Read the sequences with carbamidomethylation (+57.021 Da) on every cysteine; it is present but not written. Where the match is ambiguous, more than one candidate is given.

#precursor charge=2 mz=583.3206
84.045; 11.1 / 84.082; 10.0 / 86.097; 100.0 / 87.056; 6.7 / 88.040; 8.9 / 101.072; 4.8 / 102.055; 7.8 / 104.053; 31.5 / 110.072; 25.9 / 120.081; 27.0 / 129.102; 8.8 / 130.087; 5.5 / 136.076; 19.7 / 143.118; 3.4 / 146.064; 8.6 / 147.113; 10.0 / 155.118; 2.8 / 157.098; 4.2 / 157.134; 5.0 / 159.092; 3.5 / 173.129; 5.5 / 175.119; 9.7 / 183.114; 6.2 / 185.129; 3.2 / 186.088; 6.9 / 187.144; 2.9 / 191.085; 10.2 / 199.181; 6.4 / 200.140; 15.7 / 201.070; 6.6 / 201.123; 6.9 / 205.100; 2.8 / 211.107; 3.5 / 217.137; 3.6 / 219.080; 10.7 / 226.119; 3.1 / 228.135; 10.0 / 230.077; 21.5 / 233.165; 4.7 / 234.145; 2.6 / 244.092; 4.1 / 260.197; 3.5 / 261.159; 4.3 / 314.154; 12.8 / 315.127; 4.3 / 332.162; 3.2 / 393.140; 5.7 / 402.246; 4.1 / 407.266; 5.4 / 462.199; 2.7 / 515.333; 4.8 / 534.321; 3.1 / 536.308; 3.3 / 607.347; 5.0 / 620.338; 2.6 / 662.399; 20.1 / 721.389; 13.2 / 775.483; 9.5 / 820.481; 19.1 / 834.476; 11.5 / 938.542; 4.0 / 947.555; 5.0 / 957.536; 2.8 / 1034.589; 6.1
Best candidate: MSLLNAEFLK, firm, 99%
Modified residues: none; Precursor mass error: +4.6 ppm; Share of listed intensity explained: 62%; Bond coverage: 9 of 9; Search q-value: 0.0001
Explained peaks: immonium E-H2O = 84.05, immonium K-NH3 = 84.08, immonium L/I = 86.10, immonium N = 87.06, immonium E = 102.06, immonium M = 104.05, immonium F = 120.08, y1-H2O = 129.10, y1-NH3 = 130.09, y1 = 147.11, SL-CO internal = 173.13, SL-H2O internal = 183.11, NA internal = 186.09, a2 = 191.09, LN-CO internal = 200.14, b2-H2O = 201.07, SL internal = 201.12, b2 = 219.08, LN internal = 228.14, FL-CO internal = 233.17, y2 = 260.20, FL internal = 261.16, b3-H2O = 314.15, b3 = 332.16, y3 = 407.27, NAEF internal = 462.20, y4 = 536.31, y5 = 607.35, y6 = 721.39, y7 = 834.48, y8 = 947.56, y9 = 1034.59

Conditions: The enzyme used for digestion was trypsin. Ion dissociation was performed by HCD.